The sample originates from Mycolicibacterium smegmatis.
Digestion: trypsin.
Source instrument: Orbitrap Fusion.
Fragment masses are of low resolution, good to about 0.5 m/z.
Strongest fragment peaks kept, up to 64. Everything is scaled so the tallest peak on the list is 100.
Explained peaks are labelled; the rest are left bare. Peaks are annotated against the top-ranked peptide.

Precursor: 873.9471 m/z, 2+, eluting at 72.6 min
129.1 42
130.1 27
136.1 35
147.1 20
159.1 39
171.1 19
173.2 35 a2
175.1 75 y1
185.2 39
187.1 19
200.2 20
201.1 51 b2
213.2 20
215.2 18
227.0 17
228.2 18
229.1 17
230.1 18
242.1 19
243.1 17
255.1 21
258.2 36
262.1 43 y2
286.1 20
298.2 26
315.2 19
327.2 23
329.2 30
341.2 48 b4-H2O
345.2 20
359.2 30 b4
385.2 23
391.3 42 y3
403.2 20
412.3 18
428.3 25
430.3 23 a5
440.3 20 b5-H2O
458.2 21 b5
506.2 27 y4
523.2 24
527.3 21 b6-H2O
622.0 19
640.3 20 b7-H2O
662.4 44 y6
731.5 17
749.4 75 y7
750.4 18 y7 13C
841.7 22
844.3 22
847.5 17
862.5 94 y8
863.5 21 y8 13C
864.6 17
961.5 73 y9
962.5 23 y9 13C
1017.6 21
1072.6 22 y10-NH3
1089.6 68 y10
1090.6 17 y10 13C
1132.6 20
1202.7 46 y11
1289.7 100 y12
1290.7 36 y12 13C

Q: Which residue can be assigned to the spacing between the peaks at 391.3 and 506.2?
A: Gap 114.9: aspartate (D), residue mass 115.0.

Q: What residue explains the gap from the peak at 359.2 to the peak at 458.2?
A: For a gap of 99.0, the match is valine (V), with residue mass 99.1.

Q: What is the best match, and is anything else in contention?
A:
#1 AETGVSLQVLSGVDESR, probability 0.99

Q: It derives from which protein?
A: Exopolyphosphatase 1 (MSMEI_0916, I7G2R8), residues 98 to 114; it is shared, with other genes numbering 1.

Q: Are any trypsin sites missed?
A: No, none.

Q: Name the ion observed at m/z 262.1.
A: The ion at m/z 262.1 is y2, corresponding to the last 2 residues (SR), charge 1+.